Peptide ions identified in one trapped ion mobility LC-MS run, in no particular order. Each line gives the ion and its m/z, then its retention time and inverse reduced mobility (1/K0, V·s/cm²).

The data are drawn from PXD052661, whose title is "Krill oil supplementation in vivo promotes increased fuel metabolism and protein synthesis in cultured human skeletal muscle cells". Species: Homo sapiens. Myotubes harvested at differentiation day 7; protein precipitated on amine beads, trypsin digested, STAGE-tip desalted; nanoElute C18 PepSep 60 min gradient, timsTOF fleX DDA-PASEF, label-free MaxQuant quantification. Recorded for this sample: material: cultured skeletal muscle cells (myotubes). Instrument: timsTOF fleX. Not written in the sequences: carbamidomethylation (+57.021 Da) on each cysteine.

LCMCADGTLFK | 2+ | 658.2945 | 29.6 min | 0.878
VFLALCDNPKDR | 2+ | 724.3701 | 22.5 min | 0.968
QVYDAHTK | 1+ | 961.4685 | 2.5 min | 1.274
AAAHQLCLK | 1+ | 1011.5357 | 8.8 min | 1.268
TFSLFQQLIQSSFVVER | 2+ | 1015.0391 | 59.7 min | 1.075
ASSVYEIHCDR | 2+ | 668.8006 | 11.0 min | 0.881
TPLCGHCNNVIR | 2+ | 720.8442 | 11.2 min | 0.906
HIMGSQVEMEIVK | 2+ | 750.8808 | 23.7 min | 0.939
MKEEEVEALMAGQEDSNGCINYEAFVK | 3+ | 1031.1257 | 39.3 min | 0.969
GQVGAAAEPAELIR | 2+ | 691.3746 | 24.2 min | 0.889
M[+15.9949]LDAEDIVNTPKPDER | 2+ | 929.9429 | 23.1 min | 1.057
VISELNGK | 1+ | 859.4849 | 10.9 min | 1.231
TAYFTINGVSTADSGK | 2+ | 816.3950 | 27.8 min | 0.953
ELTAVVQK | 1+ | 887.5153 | 13.4 min | 1.250
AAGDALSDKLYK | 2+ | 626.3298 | 16.1 min | 0.887
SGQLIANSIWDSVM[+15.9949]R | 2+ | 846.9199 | 39.0 min | 0.980
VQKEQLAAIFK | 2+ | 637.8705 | 22.7 min | 0.891
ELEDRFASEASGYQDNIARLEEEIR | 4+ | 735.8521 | 40.0 min | 0.867
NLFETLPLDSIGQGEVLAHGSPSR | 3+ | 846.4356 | 45.5 min | 0.974
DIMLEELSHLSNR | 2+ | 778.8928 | 37.4 min | 0.993
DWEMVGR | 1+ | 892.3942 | 22.0 min | 1.231
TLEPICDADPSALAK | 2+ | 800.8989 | 28.8 min | 0.957
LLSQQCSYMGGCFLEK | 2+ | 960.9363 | 31.3 min | 1.018
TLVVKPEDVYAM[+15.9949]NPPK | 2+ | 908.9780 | 22.5 min | 1.064
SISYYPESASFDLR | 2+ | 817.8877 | 33.0 min | 0.963
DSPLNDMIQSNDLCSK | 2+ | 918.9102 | 33.8 min | 1.005
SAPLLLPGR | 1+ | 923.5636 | 24.9 min | 1.269
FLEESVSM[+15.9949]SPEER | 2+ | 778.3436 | 19.1 min | 0.935
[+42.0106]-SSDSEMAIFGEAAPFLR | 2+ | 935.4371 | 58.2 min | 1.066
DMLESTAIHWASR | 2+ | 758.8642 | 30.8 min | 0.984
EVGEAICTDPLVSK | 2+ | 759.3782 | 26.4 min | 0.924
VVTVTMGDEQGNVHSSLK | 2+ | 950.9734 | 18.7 min | 1.106
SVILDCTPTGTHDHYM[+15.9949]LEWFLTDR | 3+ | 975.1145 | 52.5 min | 0.916
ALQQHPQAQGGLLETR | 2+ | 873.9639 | 15.2 min | 1.003
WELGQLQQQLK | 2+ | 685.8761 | 32.9 min | 0.900
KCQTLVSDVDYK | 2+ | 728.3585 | 15.0 min | 0.906